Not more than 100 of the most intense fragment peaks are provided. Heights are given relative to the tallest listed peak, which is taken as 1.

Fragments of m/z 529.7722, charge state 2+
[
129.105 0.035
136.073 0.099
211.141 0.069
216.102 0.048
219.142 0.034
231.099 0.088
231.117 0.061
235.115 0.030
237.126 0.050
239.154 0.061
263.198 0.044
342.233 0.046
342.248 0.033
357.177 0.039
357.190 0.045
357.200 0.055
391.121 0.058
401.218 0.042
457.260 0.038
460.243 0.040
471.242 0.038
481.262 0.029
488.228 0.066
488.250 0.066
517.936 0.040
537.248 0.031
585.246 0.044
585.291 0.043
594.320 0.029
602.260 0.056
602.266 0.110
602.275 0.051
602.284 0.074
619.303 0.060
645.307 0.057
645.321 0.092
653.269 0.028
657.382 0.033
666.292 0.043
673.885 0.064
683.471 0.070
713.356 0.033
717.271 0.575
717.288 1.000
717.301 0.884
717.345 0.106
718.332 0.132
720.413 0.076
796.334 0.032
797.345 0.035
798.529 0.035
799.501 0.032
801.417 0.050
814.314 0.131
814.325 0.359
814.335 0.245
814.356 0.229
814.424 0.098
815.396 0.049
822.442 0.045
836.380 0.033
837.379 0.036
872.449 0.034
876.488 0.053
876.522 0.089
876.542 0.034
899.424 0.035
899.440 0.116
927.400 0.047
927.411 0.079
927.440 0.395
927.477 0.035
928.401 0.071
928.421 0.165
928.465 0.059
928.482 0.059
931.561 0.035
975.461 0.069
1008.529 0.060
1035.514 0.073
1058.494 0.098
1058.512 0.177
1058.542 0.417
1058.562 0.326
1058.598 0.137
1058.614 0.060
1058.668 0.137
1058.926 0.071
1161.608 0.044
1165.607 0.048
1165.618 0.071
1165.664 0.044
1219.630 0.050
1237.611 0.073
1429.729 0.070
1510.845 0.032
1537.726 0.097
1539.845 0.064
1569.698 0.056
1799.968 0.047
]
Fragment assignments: 717.301: b6; 1058.542: prec; 927.440: b8; 814.356: b7; 899.440: a8; 488.228: b4; 602.275: b5; 357.190: b3; 585.246: b5-NH3; 460.243: a4
First choice: REAMNDPLL (99%)
Modified residues: none | Molecular formula: C44H75N13O15S | Monoisotopic mass: 1057.5226 Da | Precursor mass error: +6.8 ppm | Bonds covered: 6 of 8 | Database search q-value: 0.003 | Protein match: ATP-dependent RNA helicase DHX15 (DHX15, O43143) | Location: 243-251 | Protein's organism: Homo sapiens | Precursor neutral mass: 1057.530 Da

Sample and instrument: The biological source of the sample is Homo sapiens. Protease: none. Spectra from TripleTOF 5600.